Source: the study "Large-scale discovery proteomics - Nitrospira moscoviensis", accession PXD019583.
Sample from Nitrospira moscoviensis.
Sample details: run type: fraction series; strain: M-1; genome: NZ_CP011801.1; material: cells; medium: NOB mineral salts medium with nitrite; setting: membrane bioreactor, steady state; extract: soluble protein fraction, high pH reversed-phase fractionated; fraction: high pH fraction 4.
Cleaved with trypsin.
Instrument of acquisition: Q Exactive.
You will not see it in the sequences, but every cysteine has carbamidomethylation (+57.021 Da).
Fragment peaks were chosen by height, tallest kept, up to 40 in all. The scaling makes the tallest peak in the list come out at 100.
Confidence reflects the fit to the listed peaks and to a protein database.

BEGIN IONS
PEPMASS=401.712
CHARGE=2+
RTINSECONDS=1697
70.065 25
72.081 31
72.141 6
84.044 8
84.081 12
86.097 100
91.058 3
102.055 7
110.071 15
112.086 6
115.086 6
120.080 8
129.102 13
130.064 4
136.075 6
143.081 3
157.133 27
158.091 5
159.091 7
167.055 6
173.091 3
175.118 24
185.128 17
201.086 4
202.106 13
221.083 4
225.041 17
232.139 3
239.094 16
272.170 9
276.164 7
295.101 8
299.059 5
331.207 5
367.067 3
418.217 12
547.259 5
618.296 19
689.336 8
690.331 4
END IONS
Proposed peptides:
1. LAAEWGR: 0.99
Calculated mass: 801.4133 Da
Share of listed intensity explained: 55%
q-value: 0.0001
Protein match: HD/PDEase domain-containing protein (NITMOv2_3545, A0A0K2GH56)
Species: Nitrospira moscoviensis
Residues the ladder does not order: none
Interpreted peaks:
  175.118 y1
  232.139 y2
  418.217 y3
  547.259 y4
  618.296 y5
  689.336 y6
  185.128 b2
  158.091 y1-NH3
  157.133 a2
  115.086 AA-CO internal
  143.081 AA internal
  173.091 AE-CO internal
  201.086 AE internal
  84.044 immonium E-H2O
  86.097 immonium L/I
  102.055 immonium E
  112.086 immonium R-NH3
  159.091 immonium W